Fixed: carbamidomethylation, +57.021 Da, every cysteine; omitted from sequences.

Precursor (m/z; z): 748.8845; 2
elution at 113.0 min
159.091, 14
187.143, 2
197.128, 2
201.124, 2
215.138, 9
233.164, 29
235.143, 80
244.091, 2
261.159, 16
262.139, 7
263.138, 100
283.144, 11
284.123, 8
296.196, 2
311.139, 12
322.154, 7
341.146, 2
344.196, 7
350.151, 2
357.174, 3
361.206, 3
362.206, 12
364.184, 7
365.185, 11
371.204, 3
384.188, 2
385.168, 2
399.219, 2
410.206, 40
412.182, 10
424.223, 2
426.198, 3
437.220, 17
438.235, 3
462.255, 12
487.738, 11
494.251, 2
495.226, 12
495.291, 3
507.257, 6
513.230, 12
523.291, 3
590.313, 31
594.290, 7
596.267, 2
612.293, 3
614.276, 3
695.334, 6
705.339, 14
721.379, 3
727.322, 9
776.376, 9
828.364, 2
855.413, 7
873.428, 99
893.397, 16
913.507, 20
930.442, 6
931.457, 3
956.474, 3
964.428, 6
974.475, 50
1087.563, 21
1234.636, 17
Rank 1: VYFITPADGATVDK
Match probability: 99%
Elemental formula: C69H105N15O22
Theoretical neutral mass: 1495.7559 Da
Error: -0.9 ppm
Share of listed intensity explained: 80%
Cleavages seen: 10 of 13
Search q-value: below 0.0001
Organism: Pseudomonas aeruginosa
Observed mass: 1495.754 Da
Assignments:
159.091, 14 <none>
187.143, 2 <int IT-CO>
197.128, 2 <int IT-H2O>
201.124, 2 <int TV>
215.138, 9 <int IT>
233.164, 29 <int FI-CO>
235.143, 80 <a2>
244.091, 2 <int ADG>
261.159, 16 <int FI>
262.139, 7 <y2>
263.138, 100 <b2>
283.144, 11 <int YF-CO>
284.123, 8 <int PAD>
296.196, 2 <none>
311.139, 12 <int YF>
322.154, 7 <none>
341.146, 2 <int PADG>
344.196, 7 <int FIT-H2O>
350.151, 2 <none>
357.174, 3 <none>
361.206, 3 <y3>
362.206, 12 <int FIT>
364.184, 7 <none>
365.185, 11 <none>
371.204, 3 <none>
384.188, 2 <none>
385.168, 2 <int TPAD>
399.219, 2 <none>
410.206, 40 <b3>
412.182, 10 <int PADGA>
424.223, 2 <int YFI>
426.198, 3 <none>
437.220, 17 <y9^2>
438.235, 3 <none>
462.255, 12 <y4>
487.738, 11 <y10^2>
494.251, 2 <none>
495.226, 12 <none>
495.291, 3 <none>
507.257, 6 <none>
513.230, 12 <int PADGAT>
523.291, 3 <b4>
590.313, 31 <y6>
594.290, 7 <none>
596.267, 2 <none>
612.293, 3 <none>
614.276, 3 <none>
695.334, 6 <none>
705.339, 14 <y7>
721.379, 3 <none>
727.322, 9 <none>
776.376, 9 <y8>
828.364, 2 <none>
855.413, 7 <y9-H2O>
873.428, 99 <y9>
893.397, 16 <none>
913.507, 20 <none>
930.442, 6 <none>
931.457, 3 <none>
956.474, 3 <y10-H2O>
964.428, 6 <none>
974.475, 50 <y10>
1087.563, 21 <y11>
1234.636, 17 <y12>

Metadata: The sample was sourced from Pseudomonas aeruginosa PAO1. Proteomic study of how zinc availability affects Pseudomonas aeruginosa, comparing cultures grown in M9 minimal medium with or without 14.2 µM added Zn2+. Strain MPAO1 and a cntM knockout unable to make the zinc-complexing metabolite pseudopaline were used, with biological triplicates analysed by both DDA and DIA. The sample was digested using trypsin. Mass spectrometer used: Q Exactive.